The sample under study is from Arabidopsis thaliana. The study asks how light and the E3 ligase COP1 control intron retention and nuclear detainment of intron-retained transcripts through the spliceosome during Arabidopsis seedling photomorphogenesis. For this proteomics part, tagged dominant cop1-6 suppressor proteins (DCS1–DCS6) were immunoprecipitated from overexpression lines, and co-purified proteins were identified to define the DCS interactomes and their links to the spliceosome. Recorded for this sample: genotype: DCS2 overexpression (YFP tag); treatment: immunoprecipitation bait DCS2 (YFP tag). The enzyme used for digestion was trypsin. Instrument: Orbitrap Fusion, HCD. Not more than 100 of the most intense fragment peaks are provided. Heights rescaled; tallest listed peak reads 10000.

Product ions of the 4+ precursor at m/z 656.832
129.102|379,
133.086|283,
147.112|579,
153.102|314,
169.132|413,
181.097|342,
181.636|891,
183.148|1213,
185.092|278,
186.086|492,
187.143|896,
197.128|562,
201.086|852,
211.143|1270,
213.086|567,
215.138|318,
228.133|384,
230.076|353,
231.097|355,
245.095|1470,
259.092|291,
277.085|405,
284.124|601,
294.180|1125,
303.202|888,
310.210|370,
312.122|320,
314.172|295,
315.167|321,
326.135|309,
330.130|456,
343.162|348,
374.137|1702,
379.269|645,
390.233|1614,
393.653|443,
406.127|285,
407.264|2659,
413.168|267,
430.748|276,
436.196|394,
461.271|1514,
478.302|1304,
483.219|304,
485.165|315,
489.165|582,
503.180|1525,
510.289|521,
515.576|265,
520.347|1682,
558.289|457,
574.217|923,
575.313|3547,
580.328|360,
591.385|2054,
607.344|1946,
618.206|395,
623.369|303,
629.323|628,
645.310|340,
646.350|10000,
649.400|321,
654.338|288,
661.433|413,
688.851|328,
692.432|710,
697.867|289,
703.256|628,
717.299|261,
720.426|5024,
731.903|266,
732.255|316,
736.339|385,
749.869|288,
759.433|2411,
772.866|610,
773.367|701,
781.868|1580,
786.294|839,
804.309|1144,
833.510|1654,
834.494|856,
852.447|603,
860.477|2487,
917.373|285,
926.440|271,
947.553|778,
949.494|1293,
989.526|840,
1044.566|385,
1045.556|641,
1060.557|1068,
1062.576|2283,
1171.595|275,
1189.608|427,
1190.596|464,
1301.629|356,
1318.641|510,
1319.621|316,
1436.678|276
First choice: IPPVLAELNDPM(ox)EEAETIANASGVK
Conf.: 99%
Alternative assignments: none close
Chemical formula: C113H186N28O41S
Theoretical neutral mass: 2623.3051 Da
Bond coverage: 20 of 24
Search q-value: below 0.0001
Precursor neutral mass: 2623.299 Da
Peak annotations: {"y1-H2O+": 129.10, "y1+": 147.11, "internal-PV-CO": 169.13, "a2+": 183.15, "internal-DP-CO": 185.09, "internal-AN": 186.09, "internal-TI-CO": 187.14, "internal-PV": 197.13, "internal-AE": 201.09, "b2+": 211.14, "internal-DP": 213.09, "internal-TI": 215.14, "internal-LN": 228.13, "internal-ND": 230.08, "internal-ET": 231.10, "internal-PM(ox)": 245.10, "internal-EE": 259.09, "internal-M(ox)E": 277.09, "internal-PPV": 294.18, "y3+": 303.20, "internal-PVL": 310.21, "internal-LAE": 314.17, "y7-NH3++": 315.17, "internal-EEA": 330.13, "internal-LND": 343.16, "internal-PM(ox)E": 374.14, "a4+": 379.27, "y4+": 390.23, "internal-M(ox)EE": 406.13, "b4+": 407.26, "y9++": 430.75, "y5+": 461.27, "internal-PPVLA": 478.30, "internal-DPM(ox)E": 489.17, "internal-PM(ox)EE": 503.18, "internal-PVLAE": 510.29, "b5+": 520.35, "y6-NH3+": 558.29, "internal-PM(ox)EEA": 574.22, "y6+": 575.31, "b6+": 591.39, "internal-PPVLAE": 607.34, "internal-PVLAEL": 623.37, "y7-NH3+": 629.32, "y7+": 646.35, "a7+": 692.43, "internal-PM(ox)EEAE": 703.26, "b7+": 720.43, "y15-CH4SO++": 749.87, "y8+": 759.43, "y15-H2O++": 772.87, "y15-H2O++ isotope": 773.37, "y15++": 781.87, "b8+": 833.51, "y9+": 860.48, "b9+": 947.55, "y10+": 989.53, "b10-H2O+": 1044.57, "b10-NH3+": 1045.56, "y11+": 1060.56, "b10+": 1062.58, "y12-H2O+": 1171.60, "y12+": 1189.61, "y13-NH3+": 1301.63, "y13+": 1318.64}